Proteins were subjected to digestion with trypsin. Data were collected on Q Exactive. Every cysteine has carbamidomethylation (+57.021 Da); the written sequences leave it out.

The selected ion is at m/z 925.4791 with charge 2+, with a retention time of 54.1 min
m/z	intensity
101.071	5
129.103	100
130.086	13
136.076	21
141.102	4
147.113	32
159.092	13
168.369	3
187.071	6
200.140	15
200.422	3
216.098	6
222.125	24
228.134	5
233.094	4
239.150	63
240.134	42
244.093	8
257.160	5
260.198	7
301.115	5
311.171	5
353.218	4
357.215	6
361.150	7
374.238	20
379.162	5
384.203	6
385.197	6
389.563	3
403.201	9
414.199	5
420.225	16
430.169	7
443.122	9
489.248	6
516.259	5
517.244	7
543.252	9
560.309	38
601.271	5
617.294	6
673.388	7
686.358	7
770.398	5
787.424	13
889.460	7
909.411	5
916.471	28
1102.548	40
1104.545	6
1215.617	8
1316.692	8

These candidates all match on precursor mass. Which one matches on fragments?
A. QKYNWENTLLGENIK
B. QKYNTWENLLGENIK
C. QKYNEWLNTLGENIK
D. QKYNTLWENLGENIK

QKYNTLWENLGENIK, choice D. Matched b and y ions per candidate: 8 for A, 9 for B, 8 for C and 12 for D.

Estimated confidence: confident, 99%
Explained peaks:
101.071	a1
129.103	y1-H2O
130.086	y1-NH3
136.076	imm. Y
147.113	y1
159.092	imm. W
187.071	internal GE
200.140	internal NL-CO
216.098	internal NT
228.134	internal NL
239.150	b2-H2O
240.134	b2-NH3
244.093	internal EN
257.160	b2
260.198	y2
301.115	internal GEN
357.215	y3-NH3
361.150	internal YNT-H2O
374.238	y3
379.162	internal YNT
403.201	b3-NH3
414.199	internal ENLG
420.225	b3
430.169	internal WEN
516.259	b4-H2O
517.244	b4-NH3
543.252	internal LWEN
560.309	y5
617.294	b5-H2O
673.388	y6
770.398	y7-NH3
787.424	y7
916.471	y8
1102.548	y9
1215.617	y10
1316.692	y11